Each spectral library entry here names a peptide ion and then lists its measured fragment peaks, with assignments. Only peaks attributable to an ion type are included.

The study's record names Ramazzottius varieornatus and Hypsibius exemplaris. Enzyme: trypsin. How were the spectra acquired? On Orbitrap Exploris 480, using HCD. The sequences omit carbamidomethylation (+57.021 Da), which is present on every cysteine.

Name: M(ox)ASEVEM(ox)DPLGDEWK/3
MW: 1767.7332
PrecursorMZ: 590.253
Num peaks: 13
159.092 16 W immonium
219.081 30 b2
223.107 18 y3-NH3++
278.111 19 a3
333.193 26 y2
422.714 38 y7++
435.153 24 b4
534.227 27 b5
634.278 60 y5
663.274 16 b6
747.367 43 y6
844.418 100 y7
925.335 28 b8
Assignment confidence: confident, 99%

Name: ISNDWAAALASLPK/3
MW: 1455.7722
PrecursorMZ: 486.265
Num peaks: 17
157.134 13 int AL-CO
159.091 11 W immonium
173.127 6 a2
185.128 12 int AL
201.124 6 b2
202.084 7 int SN
226.156 11 y2-H2O
244.166 100 y2
256.167 10 int AAL
314.707 8 y6++
430.194 10 b4
444.283 19 y4
515.320 63 y5
628.406 42 y6
687.313 18 b6
699.441 42 y7
770.477 20 y8
Assignment confidence: confident, 99%

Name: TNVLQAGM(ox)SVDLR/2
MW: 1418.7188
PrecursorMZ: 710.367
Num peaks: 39
175.119 4 y1
185.165 3 int VL-CO
186.124 3 int NV-CO
188.102 3 a2
199.071 4 b2-NH3
213.160 3 int VL
214.119 2 int NV
216.098 100 b2
242.149 3 int LQ
287.172 3 a3
288.203 31 y2
297.157 3 b3-H2O
298.139 2 b3-NH3
313.189 1 int LQA
315.166 58 b3
341.220 2 int VLQ
386.203 1 y3-NH3
400.256 3 a4
403.230 6 y3
411.224 2 b4-NH3
428.252 8 b4
487.741 4 y9-H2O++
488.235 2 y9-NH3++
502.297 1 y4
556.308 2 b5
589.332 6 y5
627.346 2 b6
672.368 3 y6-CH4SO
729.389 18 y7-CH4SO
736.368 3 y6
793.387 29 y7
800.425 23 y8-CH4SO
864.424 43 y8
928.482 25 y9-CH4SO
974.476 4 y9-H2O
975.455 9 y9-NH3
992.482 44 y9
1041.569 23 y10-CH4SO
1105.567 31 y10
Assignment confidence: confident, 99%

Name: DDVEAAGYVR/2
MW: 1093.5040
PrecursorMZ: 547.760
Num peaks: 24
136.076 5 Y immonium
175.119 14 y1
183.078 2 int EA-H2O
187.108 5 int DV-CO
201.087 3 int EA
201.123 9 int VE-CO
203.066 15 a2
215.101 2 int DV
229.119 20 int VE
231.061 44 b2
257.159 5 y2-NH3
274.189 4 y2
300.155 6 int VEA
302.135 5 a3
363.166 2 int AAGY
437.251 6 y3
459.173 8 b4
477.241 3 y4-NH3
494.272 35 y4
565.309 50 y5
636.346 84 y6
747.383 11 y7-H2O
765.389 100 y7
864.456 16 y8
Assignment confidence: confident, 99%

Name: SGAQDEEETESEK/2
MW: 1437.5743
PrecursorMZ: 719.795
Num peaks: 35
200.103 21 int AQ
216.098 35 b3
241.082 4 int EE-H2O
244.093 8 int QD
257.127 5 int GAQ
258.147 4 y2-H2O
259.093 3 int EE
276.155 5 y2
315.131 5 int AQD
316.162 5 a4
327.129 5 b4-NH3
344.157 10 b4
363.188 27 y3
442.153 4 b5-NH3
459.184 11 b5
474.217 4 y4-H2O
492.229 10 y4
570.217 5 b6-H2O
588.226 4 b6
593.275 26 y5
603.245 25 y10-H2O++
612.249 6 y10++
639.250 5 y11-NH3++
704.308 5 y6-H2O
722.318 24 y6
833.353 8 y7-H2O
851.364 40 y7
962.403 9 y8-H2O
980.408 40 y8
1077.428 10 y9-H2O
1078.416 5 y9-NH3
1095.433 100 y9
1205.487 4 y10-H2O
1206.469 28 y10-NH3
1223.497 16 y10
Assignment confidence: confident, 99%

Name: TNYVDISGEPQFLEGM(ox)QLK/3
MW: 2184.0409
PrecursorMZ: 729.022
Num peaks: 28
198.123 20 int PQ-CO
216.098 98 b2
226.119 100 int PQ
229.119 14 int DI
274.105 16 int SGE
373.186 25 int PQF
378.166 17 int YVD
379.161 64 b3
388.258 15 y3
478.227 13 b4
528.315 23 y5-CH4SO
571.818 13 y10-CH4SO++
575.241 10 b5-H2O
592.315 47 y5
593.253 12 b5
595.302 15 y10-NH3++
603.815 61 y10++
657.359 23 y6-CH4SO
706.348 18 b6
721.362 66 y6
770.441 26 y7-CH4SO
775.359 12 b7-H2O
834.443 69 y7
962.404 12 b9-NH3
979.448 19 b9
981.508 75 y8
1109.584 13 y9
1206.609 24 y10
Assignment confidence: confident, 99%